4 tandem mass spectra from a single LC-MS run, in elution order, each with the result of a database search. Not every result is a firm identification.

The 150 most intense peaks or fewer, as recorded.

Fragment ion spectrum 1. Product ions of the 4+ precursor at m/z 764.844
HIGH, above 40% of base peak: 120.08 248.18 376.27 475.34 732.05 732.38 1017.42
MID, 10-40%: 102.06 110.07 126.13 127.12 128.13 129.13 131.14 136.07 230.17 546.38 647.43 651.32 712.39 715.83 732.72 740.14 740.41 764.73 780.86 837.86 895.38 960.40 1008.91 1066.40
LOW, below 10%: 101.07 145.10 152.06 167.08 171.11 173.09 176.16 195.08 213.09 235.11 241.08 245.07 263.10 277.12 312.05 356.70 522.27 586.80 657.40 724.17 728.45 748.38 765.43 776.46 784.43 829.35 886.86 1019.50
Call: [TMT6plex]-NRPDYVS[Phospho]EEEEDDEDFETAVK[TMT6plex] as its M+2 isotope (firm, 99%)
Theoretical neutral mass: 3053.3432 Da; Intensity explained: 67%; Bonds covered: 10 of 20
Assigned peaks: 1017.42 = b15-H3PO4++, 120.08 = imm(F), 475.34 = y2, 376.27 = y1, 127.12 = tag reporter, 131.14 = tag reporter, 129.13 = tag reporter, 126.13 = tag reporter, 128.13 = tag reporter, 895.38 = b13-H3PO4++, 647.43 = y4, 230.17 = cleaved tag, 546.38 = y3, 837.86 = b12-H3PO4++, 715.83 = b10-H3PO4++, 1066.40 = b15++, 1008.91 = b14++, 651.32 = b9-H3PO4++, 102.06 = imm(E), 712.39 = b4, 886.86 = b12++, 829.35 = b11++, 586.80 = b8-H3PO4++, 235.11 = internal DF-CO, 245.07 = internal ED, 776.46 = y5, 213.09 = internal PD, 356.70 = b4++, 277.12 = internal FE, 145.10 = internal TA-CO, 522.27 = b7-H3PO4++, 173.09 = internal TA, 171.11 = internal AV, 263.10 = internal DF

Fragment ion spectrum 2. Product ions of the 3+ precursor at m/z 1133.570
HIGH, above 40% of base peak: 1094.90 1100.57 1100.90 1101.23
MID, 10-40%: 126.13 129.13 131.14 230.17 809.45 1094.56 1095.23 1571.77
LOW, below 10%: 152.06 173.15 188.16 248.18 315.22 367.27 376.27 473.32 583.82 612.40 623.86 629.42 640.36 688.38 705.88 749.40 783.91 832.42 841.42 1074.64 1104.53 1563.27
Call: [TMT6plex]-SFSK[TMT6plex]EELMSS[Phospho]DLEETAGSTSIPK[TMT6plex]R as its M+2 isotope (fair, 75%); else [TMT6plex]-SFSK[TMT6plex]EELMS[Phospho]SDLEETAGSTSIPK[TMT6plex]R as its M+2 isotope (speculative, 15%)
Assigned peaks (top candidate): 129.13 = tag reporter, 131.14 = tag reporter, 126.13 = tag reporter, 809.45 = y13++, 230.17 = cleaved tag, 629.42 = y3, 841.42 = b11-H3PO4++, 1074.64 = y8, 705.88 = b8++, 583.82 = b6++, 688.38 = y11++, 640.36 = b7++, 623.86 = y10++, 783.91 = b10-H3PO4++, 749.40 = b9++, 315.22 = y3++, 612.40 = y3-NH3

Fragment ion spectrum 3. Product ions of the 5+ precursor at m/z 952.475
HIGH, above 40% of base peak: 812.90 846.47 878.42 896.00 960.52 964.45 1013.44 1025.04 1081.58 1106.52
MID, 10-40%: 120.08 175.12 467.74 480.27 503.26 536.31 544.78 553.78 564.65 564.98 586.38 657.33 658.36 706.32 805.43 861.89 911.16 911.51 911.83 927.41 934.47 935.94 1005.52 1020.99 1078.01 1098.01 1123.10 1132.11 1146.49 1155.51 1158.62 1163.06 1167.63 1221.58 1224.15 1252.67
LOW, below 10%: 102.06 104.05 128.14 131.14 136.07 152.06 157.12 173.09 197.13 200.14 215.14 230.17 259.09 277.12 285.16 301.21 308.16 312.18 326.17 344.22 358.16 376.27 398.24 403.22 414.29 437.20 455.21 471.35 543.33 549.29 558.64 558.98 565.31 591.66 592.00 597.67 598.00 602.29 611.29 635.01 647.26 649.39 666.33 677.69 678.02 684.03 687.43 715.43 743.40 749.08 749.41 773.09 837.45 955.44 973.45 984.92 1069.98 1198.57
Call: [+229.1629]-ALEDFEATDLK[+229.1629]VEELTALGNLGDMPVDFC[+58.0055]TTRVS[+79.9663]PAHR as its M+1 isotope (fair, 80%); else [+229.1629]-ALEDFEATDLK[+229.1629]VEELTALGN[+0.9840]LGDMPVDFC[+58.0055]TTRVS[+79.9663]PAHR (speculative, 10%)
Assigned peaks (top candidate): 846.47 = b11++, 1025.04 = b14++, 896.00 = b12++, 960.52 = b13++, 1081.58 = b15++, 1132.11 = b16++, 1167.63 = b17++, 480.27 = y4, 1158.62 = b17-H2O++, 1123.10 = b16-H2O++, 658.36 = b4, 934.47 = b6, 805.43 = b5, 175.12 = y1, 1005.52 = b7, 120.08 = imm(F), 1221.58 = b9, 1252.67 = b19++, 586.38 = internal DLK[+229.1629], 230.17 = cleaved tag, 102.06 = imm(E), 285.16 = internal LGN, 543.33 = b3, 128.14 = tag reporter, 687.43 = internal TDLK[+229.1629], 358.16 = internal LED, 197.13 = internal PV, 131.14 = tag reporter, 173.09 = internal AT, 647.26 = y5, 259.09 = internal EE, 549.29 = y5-H3PO4, 414.29 = b2, 398.24 = internal LGNL, 277.12 = internal FE, 471.35 = internal LK[+229.1629], 104.05 = imm(M), 301.21 = b1, 215.14 = internal LT

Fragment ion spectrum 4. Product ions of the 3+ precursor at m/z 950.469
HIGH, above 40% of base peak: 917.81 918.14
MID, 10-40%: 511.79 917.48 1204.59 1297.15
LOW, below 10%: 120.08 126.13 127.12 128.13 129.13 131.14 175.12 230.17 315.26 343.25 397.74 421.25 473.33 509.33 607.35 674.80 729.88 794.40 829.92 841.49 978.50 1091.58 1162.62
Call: [TMT6plex]-LPS[Phospho]ERLDFSMAEALNQEFLATR as its M+2 isotope (good, 90%)
Theoretical neutral mass: 2846.3877 Da; Intensity explained: 30%; Bonds covered: 6 of 21
Assigned peaks: 511.79 = b7-H3PO4++, 230.17 = cleaved tag, 343.25 = b1, 794.40 = b12-H3PO4++, 829.92 = b13-H3PO4++, 126.13 = tag reporter, 128.13 = tag reporter, 127.12 = tag reporter, 315.26 = a1, 978.50 = y8, 1162.62 = y10, 131.14 = tag reporter, 129.13 = tag reporter, 607.35 = y5, 397.74 = b5-H3PO4++, 729.88 = b11-H3PO4++, 1091.58 = y9, 175.12 = y1, 509.33 = b3-H3PO4, 120.08 = imm(F)

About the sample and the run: organism=Homo sapiens. Conditions of this sample: strain: NCI-H1155; material: cells; health: lung cancer cell line; dose: 1 µM; time: 3 h; extract: IMAC phosphopeptide enrichment; tmt channels: DMSO vehicle, foretinib, cabozantinib (duplicates each). For digestion, trypsin was used. The spectra were recorded on Q Exactive.